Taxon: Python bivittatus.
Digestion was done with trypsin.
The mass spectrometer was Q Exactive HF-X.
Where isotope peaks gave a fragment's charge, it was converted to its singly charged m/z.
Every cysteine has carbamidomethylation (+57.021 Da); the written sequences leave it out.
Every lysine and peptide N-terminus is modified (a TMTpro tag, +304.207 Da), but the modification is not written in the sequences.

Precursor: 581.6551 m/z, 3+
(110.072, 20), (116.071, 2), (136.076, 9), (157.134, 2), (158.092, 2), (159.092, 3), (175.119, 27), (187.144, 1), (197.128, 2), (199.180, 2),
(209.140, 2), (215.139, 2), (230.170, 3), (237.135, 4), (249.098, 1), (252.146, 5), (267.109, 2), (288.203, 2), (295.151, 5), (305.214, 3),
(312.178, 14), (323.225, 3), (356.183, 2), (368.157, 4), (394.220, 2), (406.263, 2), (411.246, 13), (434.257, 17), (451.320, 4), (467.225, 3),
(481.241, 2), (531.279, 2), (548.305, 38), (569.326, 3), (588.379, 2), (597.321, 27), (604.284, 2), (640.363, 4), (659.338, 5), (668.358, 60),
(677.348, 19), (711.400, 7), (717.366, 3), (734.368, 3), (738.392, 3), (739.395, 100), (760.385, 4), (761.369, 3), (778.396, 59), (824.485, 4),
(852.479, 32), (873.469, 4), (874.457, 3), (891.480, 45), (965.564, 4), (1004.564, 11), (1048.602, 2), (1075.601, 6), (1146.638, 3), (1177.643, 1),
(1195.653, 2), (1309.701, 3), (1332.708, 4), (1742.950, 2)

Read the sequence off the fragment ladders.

The precursor, m/z 581.6551 with charge state 3+, has neutral mass 1741.943 Da.

y series, C-terminal end first, starting from the mass of water plus a proton (19.018):
y1 175.119: +156.101 = R
y2 312.178: +137.059 = H
y3 411.246: +99.068 = V
y4 548.305: +137.059 = H
y5 677.348: +129.043 = E
y6 778.396: +101.048 = T
y7 891.480: +113.084 = L/I
y8 1004.564: +113.084 = L/I
y9 1075.601: +71.037 = A
y10 1146.638: +71.037 = A
y11 1309.701: +163.063 = Y
Interval from the last y ion to the full peptide (MH+): 433.25 = E with the terminal +304.21

The b series is read from the N-terminus and starts from a proton (1.007):
b1 434.257: +433.250 = E with the terminal +304.21
b2 597.321: +163.064 = Y
b3 668.358: +71.037 = A
b4 739.395: +71.037 = A
b5 852.479: +113.084 = L/I
b6 965.564: +113.085 = L/I
b8 1195.653: +230.089 = a gap that may be E + T, or M + V (this step gives no order)
b9 1332.708: +137.055 = H
From the last b ion up to MH+ less water: 392.23 = an unread stretch

The matched sequence, EYAAILTEHVHR, has a theoretical mass of 1741.944 Da. These steps cannot tell L from I.

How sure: firm, 99%
Fragment matches: 110.07 H immonium | 136.08 Y immonium | 158.09 y1-NH3 | 175.12 y1 | 187.14 internal LT-CO | 197.13 internal LT-H2O | 209.14 internal HV-CO | 215.14 internal LT | 237.14 internal HV | 249.10 internal EH-H2O | 267.11 internal EH | 295.15 y2-NH3 | 305.21 cleaved tag | 312.18 y2 | 368.16 internal TEH | 394.22 y3-NH3 | 406.26 a1 | 411.25 y3 | 434.26 b1 | 467.23 internal TEHV | 481.24 internal LTEH | 531.28 y4-NH3 | 548.31 y4 | 569.33 a2 | 597.32 b2 | 640.36 a3 | 659.34 y5-H2O | 668.36 b3 | 677.35 y5 | 711.40 a4 | 739.40 b4 | 760.39 y6-H2O | 761.37 y6-NH3 | 778.40 y6 | 824.49 a5 | 852.48 b5 | 873.47 y7-H2O | 874.46 y7-NH3 | 891.48 y7 | 965.56 b6 | 1004.56 y8 | 1048.60 b7-H2O | 1075.60 y9 | 1146.64 y10 | 1177.64 b8-H2O | 1195.65 b8 | 1309.70 y11 | 1332.71 b9 | 1742.95 precursor